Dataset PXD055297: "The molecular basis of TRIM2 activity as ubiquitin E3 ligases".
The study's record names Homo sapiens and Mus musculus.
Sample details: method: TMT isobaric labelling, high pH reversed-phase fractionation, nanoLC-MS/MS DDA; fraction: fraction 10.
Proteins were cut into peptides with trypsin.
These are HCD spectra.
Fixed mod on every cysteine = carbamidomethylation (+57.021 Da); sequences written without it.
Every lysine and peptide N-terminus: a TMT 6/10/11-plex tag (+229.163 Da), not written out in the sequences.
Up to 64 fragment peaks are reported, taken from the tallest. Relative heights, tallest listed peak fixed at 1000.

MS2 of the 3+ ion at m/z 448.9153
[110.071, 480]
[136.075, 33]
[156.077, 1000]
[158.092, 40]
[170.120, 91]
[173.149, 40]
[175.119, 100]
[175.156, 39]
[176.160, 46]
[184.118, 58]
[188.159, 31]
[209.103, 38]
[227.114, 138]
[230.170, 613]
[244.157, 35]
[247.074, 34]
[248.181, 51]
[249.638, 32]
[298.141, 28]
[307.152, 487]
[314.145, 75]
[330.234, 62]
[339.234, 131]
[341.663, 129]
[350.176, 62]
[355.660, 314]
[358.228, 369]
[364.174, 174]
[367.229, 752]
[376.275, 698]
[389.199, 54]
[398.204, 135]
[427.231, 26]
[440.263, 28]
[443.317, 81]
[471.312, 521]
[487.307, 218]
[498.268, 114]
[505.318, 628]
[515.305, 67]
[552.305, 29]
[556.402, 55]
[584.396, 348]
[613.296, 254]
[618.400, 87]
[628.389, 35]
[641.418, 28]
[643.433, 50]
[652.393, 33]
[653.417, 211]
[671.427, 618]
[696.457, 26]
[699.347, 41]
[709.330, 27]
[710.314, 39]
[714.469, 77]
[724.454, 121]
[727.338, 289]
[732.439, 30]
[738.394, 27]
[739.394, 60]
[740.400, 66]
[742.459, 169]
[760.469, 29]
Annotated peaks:
y(1)	376.275
y(2)	505.318
y(3)	618.400
y(4)	732.439
b(1)	367.229
b(1)++	184.118
b(2)	498.268
b(2)++	249.638
b(3)	613.296
b(3)++	307.152
b(4)	727.338
b(4)++	364.174
y(2)-H2O	487.307
y(2)-H2O++	244.157
b(4)-H2O	709.330
b(4)-NH3	710.314
b(4)-NH3++	355.660
a(1)	339.234
a(4)	699.347
internal-MD	247.074
imm. H	110.071
whole tag	230.170
Putative IDs:
1. HMDNLEK 0.99
Modified residues: only the fixed ones | Molecular formula: C52[13C]8H99N13[15N]2O17S | Calculated monoisotopic mass: 1343.7273 Da | Error: -2.4 ppm | Matched intensity: 51% | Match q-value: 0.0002 | Organism: Mus musculus | Precursor neutral mass: 1343.724 Da | Stretches of unproven order: none